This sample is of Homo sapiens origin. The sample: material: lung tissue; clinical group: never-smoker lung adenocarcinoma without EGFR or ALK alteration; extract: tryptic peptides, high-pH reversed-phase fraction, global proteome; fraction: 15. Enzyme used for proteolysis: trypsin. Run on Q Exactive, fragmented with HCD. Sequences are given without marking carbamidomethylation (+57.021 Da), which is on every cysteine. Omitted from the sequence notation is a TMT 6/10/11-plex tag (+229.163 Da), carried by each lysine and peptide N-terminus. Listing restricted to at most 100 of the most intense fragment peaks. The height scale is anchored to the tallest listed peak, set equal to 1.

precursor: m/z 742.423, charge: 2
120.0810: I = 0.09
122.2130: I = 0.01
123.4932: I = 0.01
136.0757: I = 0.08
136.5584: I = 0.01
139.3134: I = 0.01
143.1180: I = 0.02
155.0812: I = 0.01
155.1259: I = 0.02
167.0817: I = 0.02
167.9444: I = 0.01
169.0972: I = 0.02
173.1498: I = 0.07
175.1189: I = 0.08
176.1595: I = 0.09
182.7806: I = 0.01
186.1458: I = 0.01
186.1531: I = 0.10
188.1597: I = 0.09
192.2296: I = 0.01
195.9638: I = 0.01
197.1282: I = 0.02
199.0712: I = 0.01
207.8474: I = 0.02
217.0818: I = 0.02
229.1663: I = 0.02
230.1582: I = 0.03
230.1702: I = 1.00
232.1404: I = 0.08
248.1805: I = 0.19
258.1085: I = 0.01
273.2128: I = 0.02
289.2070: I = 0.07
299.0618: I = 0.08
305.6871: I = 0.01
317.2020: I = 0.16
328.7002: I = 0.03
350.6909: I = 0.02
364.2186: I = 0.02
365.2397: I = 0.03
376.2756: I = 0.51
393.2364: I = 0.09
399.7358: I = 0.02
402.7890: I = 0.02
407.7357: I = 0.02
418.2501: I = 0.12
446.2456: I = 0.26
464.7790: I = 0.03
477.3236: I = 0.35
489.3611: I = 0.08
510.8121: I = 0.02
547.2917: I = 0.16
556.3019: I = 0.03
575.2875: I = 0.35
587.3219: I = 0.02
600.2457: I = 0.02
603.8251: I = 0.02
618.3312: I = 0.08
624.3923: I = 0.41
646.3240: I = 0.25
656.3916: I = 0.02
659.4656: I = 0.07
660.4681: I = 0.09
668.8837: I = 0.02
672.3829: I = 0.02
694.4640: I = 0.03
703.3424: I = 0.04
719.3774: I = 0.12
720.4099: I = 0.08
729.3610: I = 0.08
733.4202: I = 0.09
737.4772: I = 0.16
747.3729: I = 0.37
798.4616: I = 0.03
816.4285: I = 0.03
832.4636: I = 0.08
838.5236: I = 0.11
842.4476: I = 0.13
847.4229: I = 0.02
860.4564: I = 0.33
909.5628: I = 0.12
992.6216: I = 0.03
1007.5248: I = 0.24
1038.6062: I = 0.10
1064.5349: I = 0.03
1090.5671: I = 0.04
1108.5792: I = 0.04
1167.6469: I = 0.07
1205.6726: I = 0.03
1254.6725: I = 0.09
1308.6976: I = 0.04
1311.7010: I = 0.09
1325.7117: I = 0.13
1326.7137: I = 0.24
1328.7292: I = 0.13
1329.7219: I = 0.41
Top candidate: SEEATLFTK
Reliability: 0.99
Modifications: only the fixed ones | Molecular formula: C61[13C]8H112N12[15N]2O21 | Explained intensity: 64% | Bond coverage: 8 of 8 | From protein: Staphylococcal nuclease domain-containing protein 1 (SND1, Q7KZF4) | Location: 578-586 | Organism: Homo sapiens | Residues the ladder does not order: none
Peaks accounted for: 120.0810 immonium F; 230.1702 cleaved tag; 289.2070 a1; 317.2020 b1; 376.2756 y1; 418.2501 a2; 446.2456 b2; 477.3236 y2; 547.2917 a3; 575.2875 b3; 618.3312 a4; 624.3923 y3; 646.3240 b4; 719.3774 a5; 729.3610 b5-H2O; 733.4202 parent-H2O(2+); 737.4772 y4; 747.3729 b5; 832.4636 a6; 838.5236 y5; 842.4476 b6-H2O; 860.4564 b6; 909.5628 y6; 1007.5248 b7; 1038.6062 y7; 1090.5671 b8-H2O; 1108.5792 b8; 1167.6469 y8